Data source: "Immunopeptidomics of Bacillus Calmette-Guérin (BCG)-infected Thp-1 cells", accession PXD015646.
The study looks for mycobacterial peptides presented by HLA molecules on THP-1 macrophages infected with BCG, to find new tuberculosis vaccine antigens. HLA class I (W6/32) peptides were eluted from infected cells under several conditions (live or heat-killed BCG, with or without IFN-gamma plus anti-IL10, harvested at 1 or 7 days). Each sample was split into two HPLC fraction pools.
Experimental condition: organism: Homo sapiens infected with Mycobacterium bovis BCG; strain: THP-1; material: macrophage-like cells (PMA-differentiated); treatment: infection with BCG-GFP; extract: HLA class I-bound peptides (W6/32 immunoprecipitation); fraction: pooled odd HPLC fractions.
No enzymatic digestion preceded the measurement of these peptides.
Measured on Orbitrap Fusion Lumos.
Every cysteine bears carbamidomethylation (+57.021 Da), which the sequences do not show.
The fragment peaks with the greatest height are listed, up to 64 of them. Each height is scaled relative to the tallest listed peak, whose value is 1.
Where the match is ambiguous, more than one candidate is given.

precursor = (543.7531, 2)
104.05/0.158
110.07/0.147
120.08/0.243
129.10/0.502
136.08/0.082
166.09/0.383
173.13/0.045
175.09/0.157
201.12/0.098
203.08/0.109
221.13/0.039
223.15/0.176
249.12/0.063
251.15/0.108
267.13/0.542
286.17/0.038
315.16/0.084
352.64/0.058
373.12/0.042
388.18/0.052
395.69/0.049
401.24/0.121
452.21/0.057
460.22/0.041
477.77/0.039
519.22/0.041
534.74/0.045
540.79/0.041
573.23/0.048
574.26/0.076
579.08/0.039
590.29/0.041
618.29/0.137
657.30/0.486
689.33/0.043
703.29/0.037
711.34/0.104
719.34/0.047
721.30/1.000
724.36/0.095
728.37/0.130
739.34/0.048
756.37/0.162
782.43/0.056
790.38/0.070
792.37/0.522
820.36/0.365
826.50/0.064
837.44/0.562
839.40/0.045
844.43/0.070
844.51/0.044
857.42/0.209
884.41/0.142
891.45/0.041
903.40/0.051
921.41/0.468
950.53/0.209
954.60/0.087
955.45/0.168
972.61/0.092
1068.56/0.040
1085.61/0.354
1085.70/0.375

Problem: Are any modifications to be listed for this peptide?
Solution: Yes, it bears oxidation on M6.

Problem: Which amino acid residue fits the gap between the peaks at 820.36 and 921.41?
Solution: The distance between the peaks is 101.05, which fits the residue mass of threonine (T), 101.05.

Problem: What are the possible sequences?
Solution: MAKENM(ox)VTF
P(correct): 0.99
Other possibilities: n/a

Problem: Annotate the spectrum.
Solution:
* 104.05 = immonium M
* 120.08 = immonium F
* 166.09 = y1
* 173.13 = internal-VT-28
* 175.09 = a2
* 201.12 = internal-VT
* 203.08 = b2
* 249.12 = y2-18
* 267.13 = y2
* 352.64 = b6-17^2
* 452.21 = b8-18^2
* 460.22 = b4
* 519.22 = internal-KENM(ox)
* 534.74 = p-18^2
* 574.26 = b5
* 657.30 = b6-64
* 703.29 = b6-18
* 721.30 = b6
* 756.37 = b7-64
* 792.37 = a7
* 820.36 = b7
* 857.42 = b8-64
* 884.41 = y7
* 891.45 = y8-64
* 903.40 = b8-18
* 921.41 = b8
* 955.45 = y8

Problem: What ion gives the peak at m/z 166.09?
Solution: Peak m/z 166.09 -> y1: the last residue (F), charge 1+.

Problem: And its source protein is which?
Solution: Phospholipid phosphatase-related protein type 3 (PLPPR3, Q6T4P5, Homo sapiens), residues 365 to 373.

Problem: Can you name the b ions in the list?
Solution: b2, b4, b5, b6, b7 and b8.

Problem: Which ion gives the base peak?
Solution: For m/z 721.30, the assignment is b6: the first 6 residues (MAKENM), charge 1+.